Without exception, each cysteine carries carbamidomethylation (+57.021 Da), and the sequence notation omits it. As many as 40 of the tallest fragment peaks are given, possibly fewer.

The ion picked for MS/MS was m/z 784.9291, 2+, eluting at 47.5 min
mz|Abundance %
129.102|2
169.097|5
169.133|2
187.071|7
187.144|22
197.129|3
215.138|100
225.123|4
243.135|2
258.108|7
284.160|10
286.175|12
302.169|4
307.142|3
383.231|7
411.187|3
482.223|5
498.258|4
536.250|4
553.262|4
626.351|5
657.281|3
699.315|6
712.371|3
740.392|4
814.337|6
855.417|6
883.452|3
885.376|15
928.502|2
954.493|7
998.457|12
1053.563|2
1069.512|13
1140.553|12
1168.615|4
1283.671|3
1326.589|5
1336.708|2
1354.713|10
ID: TISVVDNKPETVAPV
Confidence in the match: more likely than not
Runners-up: none close
Observed mass: 1567.844 Da
Ion assignments: AP internal (169.097); a2 (187.144); b2-H2O (197.129); b2 (215.138); b3-H2O (284.160); y3 (286.175); b3 (302.169); b4-H2O (383.231); y11 (1168.615); b12 (1283.671); b13-H2O (1336.708); b13 (1354.713)

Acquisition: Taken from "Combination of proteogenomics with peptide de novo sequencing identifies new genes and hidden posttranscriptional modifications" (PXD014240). The sample was obtained from Sordaria macrospora. Sample details: strain: R19027 (wild type); genotype: wild type; genome: PRJNA391581; material: mycelium; time: 7 days; medium: BMM liquid medium; method: trypsin digestion, pH 8. Digestion of the proteins employed trypsin.